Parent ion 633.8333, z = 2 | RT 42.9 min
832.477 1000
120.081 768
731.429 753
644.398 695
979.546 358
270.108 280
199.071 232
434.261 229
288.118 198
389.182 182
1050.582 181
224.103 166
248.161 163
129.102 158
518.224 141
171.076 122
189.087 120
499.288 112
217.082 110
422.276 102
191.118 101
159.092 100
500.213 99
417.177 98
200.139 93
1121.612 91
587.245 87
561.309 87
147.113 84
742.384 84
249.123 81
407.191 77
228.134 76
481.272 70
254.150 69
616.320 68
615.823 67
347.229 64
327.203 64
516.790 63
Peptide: ESAFTSPISVTK
Estimated confidence: 0.99
Competing matches: none in contention
Modifications: none
Calculated monoisotopic mass: 1265.6503 Da
Mass error: +1.4 ppm
Explained intensity: 77%
Bonds covered: 9 of 11
Organism: Homo sapiens
Neutral mass: 1265.652 Da
Peak identities: y1 (147.113), y2 (248.161), y3 (347.229), y4 (434.261), y6 (644.398), y7 (731.429), y8 (832.477), y9 (979.546), y10 (1050.582), b2 (217.082), b3 (288.118), y1-H2O (129.102), y9-H2O++ (481.272), y10-H2O++ (516.790), b2-H2O (199.071), b3-H2O (270.108), b4-H2O (417.177), b5-H2O (518.224), a2 (189.087), int(FT) (249.123), int(SAFT) (407.191), imm. F (120.081)

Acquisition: Sample from Homo sapiens. Proteins were cut into peptides with trypsin. The fragmentation method was HCD.